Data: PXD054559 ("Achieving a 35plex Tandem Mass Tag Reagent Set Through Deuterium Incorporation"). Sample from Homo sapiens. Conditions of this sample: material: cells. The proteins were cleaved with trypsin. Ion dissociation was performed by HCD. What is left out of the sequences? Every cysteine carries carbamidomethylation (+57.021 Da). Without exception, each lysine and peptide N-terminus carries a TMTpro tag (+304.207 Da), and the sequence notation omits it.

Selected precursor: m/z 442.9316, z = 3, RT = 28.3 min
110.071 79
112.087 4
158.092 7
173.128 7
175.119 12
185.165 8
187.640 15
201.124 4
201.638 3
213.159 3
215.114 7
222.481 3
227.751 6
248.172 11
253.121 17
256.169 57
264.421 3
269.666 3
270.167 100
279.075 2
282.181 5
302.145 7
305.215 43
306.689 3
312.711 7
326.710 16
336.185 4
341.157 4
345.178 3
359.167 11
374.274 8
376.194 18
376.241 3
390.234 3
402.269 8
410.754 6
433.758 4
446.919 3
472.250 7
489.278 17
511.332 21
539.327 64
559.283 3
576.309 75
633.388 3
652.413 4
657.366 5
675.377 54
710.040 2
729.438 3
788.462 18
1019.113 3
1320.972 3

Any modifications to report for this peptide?
Nope.

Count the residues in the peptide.
10 residues long.

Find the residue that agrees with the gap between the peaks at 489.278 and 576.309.
Difference 87.031, in line with serine (S) (residue mass 87.032).

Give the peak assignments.
270.167 b2++, 110.071 immonium H, 576.309 y6+, 539.327 b2+, 675.377 y7+, 305.215 whole tag, 511.332 a2+, 376.194 y4+, 788.462 y8+, 489.278 y5+, 326.710 b3++, 175.119 y1+, 359.167 y4-NH3+, 185.165 int LV-CO, 374.274 a1+, 402.269 b1+, 173.128 int SL-CO, 472.250 y5-NH3+, 158.092 y1-NH3+, 215.114 y2-NH3+, 302.145 y3-NH3+, 410.754 b5-H2O++, 657.366 y7-H2O+, 652.413 b3+, 201.124 int SL, 112.087 immonium R-NH3, 376.241 b4++, 559.283 y6-NH3+, 213.159 int LV, 345.178 int SLGS

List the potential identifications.
PHLVSLGSGR
ID confidence: 0.99

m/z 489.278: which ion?
The ion observed at m/z 489.278 is y5+. It represents the last 5 residues (LGSGR), charge 1+.

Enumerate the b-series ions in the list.
b1, b2, b3 and b4.

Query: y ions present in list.
y1, y4, y5, y6, y7 and y8.